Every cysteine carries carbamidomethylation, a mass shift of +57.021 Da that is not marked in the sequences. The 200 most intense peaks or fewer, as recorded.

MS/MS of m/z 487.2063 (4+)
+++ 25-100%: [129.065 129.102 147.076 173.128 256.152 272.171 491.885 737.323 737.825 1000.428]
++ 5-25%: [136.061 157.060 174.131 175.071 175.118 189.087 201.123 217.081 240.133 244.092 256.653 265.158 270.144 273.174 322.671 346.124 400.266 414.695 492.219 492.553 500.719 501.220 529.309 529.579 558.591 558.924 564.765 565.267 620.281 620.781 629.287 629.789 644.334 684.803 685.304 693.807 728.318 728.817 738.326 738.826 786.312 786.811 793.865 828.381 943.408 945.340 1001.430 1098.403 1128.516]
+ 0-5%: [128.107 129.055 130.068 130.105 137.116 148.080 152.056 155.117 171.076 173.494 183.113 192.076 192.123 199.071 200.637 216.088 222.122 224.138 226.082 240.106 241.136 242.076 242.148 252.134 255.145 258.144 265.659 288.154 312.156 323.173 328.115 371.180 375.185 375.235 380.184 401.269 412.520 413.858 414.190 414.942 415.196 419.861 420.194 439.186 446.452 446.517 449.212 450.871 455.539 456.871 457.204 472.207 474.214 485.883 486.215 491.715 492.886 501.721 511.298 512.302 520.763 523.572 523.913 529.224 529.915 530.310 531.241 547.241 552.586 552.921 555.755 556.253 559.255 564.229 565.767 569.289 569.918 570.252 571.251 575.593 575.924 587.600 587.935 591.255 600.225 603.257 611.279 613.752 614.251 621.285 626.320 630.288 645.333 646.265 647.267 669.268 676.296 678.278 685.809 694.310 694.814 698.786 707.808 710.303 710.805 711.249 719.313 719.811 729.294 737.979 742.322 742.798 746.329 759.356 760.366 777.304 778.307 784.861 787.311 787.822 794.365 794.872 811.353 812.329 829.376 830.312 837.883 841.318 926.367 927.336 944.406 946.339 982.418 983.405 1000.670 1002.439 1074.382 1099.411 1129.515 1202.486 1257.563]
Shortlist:
1. SSSISEEKGDS[Phospho]DDEKPR, 99%
Monoisotopic mass: 1944.7950 Da | Intensity explained: 68% | Cleavages seen: 13 of 16 | From protein: Apoptotic chromatin condensation inducer in the nucleus (ACIN1, Q9UKV3) | Measured neutral mass: 1944.796 Da | Order not fixed by the main ion series: S3-I4, G9-D10
Annotation: a2 at 147.076, a2 M+1 at 148.080, b2-H2O at 157.060, internal SI-CO at 173.128, internal SI-CO M+1 at 174.131, b2 at 175.071, y1 at 175.118, internal SI-H2O at 183.113, internal SE-CO at 189.087, y3-NH3^2 at 192.123, internal SE-H2O at 199.071, y3^2 at 200.637, internal SI at 201.123, internal SE at 217.081, internal EK-H2O at 240.133, internal EK-H2O M+1 at 241.136, b3-H2O at 244.092, y2-NH3 at 255.145, y4-H2O^2 at 256.152, y4-H2O^2 M+1 at 256.653, internal EK at 258.144, y4^2 at 265.158, y4^2 M+1 at 265.659, internal SSI-H2O at 270.144, y2 at 272.171, y2 M+1 at 273.174, internal SSI at 288.154, y5^2 at 322.671, y5^2 M+1 at 323.173, internal SEE-H2O at 328.115, internal SEE at 346.124, y6-H2O^2 at 371.180, b4 at 375.185, y6^2 at 380.184, y3 at 400.266, y3 M+1 at 401.269, y7-H3PO4^2 at 414.695, y7-H3PO4^2 M+1 at 415.196, y8-H3PO4^2 at 472.207, internal SEEK at 474.214, y9-H3PO4^2 at 500.719, y9-H3PO4^2 M+1 at 501.220, y9-H3PO4^2 M+2 at 501.721, y4-H2O at 511.298, y4-H2O M+1 at 512.302, y4 at 529.309, y4 M+1 at 530.310, y10-H3PO4^2 at 564.765, y10-H3PO4^2 M+1 at 565.267, y10-H3PO4^2 M+2 at 565.767, b6 at 591.255, y10^2 at 613.752, y10^2 M+1 at 614.251, y5-H2O at 626.320, y11-H3PO4^2 at 629.287, y11-H3PO4^2 M+1 at 629.789, y11-H3PO4^2 M+2 at 630.288, y5 at 644.334, y5 M+1 at 645.333, y11-H2O^2 at 669.268, y11^2 at 678.278, y12-H3PO4^2 at 693.807, y12-H3PO4^2 M+1 at 694.310, y12-H3PO4^2 M+2 at 694.814, y13-H3PO4^2 at 737.323, y13-H3PO4^2 M+1 at 737.825, y13-H3PO4^2 M+2 at 738.326, y13-H3PO4^2 M+3 at 738.826, y12^2 at 742.798, y6 at 759.356, y6 M+1 at 760.366, y13-H2O^2 at 777.304, y13^2 at 786.312, y13^2 M+1 at 786.811, y13^2 M+2 at 787.311, y13^2 M+3 at 787.822, y14-H3PO4^2 at 793.865, y14-H3PO4^2 M+1 at 794.365, y14-H3PO4^2 M+2 at 794.872, y7-H3PO4 at 828.381, y7-H3PO4 M+1 at 829.376, y7 at 926.367, y8-H3PO4 at 943.408, y8-H3PO4 M+1 at 944.406, y9-H3PO4 at 1000.428, y9-H3PO4 M+1 at 1001.430, y9-H3PO4 M+2 at 1002.439, y9 at 1098.403, y9 M+1 at 1099.411, y10-H3PO4 at 1128.516, y10-H3PO4 M+1 at 1129.515, y11-H3PO4 at 1257.563

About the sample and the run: Species of origin: Homo sapiens. Spectra were acquired on Orbitrap Fusion.